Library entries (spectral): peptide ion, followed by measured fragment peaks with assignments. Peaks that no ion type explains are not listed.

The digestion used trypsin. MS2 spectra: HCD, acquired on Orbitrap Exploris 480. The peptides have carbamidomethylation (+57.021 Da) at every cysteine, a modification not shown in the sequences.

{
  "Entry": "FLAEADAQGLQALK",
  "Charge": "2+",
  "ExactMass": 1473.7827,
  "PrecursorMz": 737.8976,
  "mass": [260.198, 261.160, 272.125, 296.160, 314.171, 331.236, 332.196, 385.208, 387.153, 433.243, 459.290, 461.244, 629.404, 740.433, 757.454, 828.500, 943.520, 1014.558, 1143.603, 1214.637],
  "i": [7, 53, 9, 6, 100, 8, 20, 38, 4, 6, 6, 11, 26, 6, 10, 20, 30, 42, 28, 56],
  "label": ["y2", "b2", "internal AEA", "internal LAE-H2O", "internal LAE", "y3", "b3", "internal LAEA", "internal AEAD", "a4", "y4", "b4", "y6", "y7-NH3", "y7", "y8", "y9", "y10", "y11", "y12"]
}
Certainty: near certain, 99%

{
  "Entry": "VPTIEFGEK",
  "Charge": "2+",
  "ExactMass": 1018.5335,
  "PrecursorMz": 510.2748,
  "mass": [258.145, 298.178, 451.735, 460.739, 480.242, 609.286, 722.372, 806.391, 823.418, 920.470],
  "i": [5, 4, 5, 100, 12, 13, 25, 8, 52, 22],
  "label": ["y2-H2O", "b3", "y8-H2O 2+", "y8 2+", "y4", "y5", "y6", "y7-NH3", "y7", "y8"]
}
Certainty: near certain, 98%

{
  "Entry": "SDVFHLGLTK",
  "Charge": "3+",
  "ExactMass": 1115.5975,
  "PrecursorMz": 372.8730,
  "mass": [334.710, 408.244, 418.270, 457.778, 515.284, 531.349, 668.412, 815.484],
  "i": [100, 88, 42, 27, 23, 61, 66, 62],
  "label": ["y6 2+", "y7 2+", "y4", "y8 2+", "y9 2+", "y5", "y6", "y7"]
}
Certainty: near certain, 99%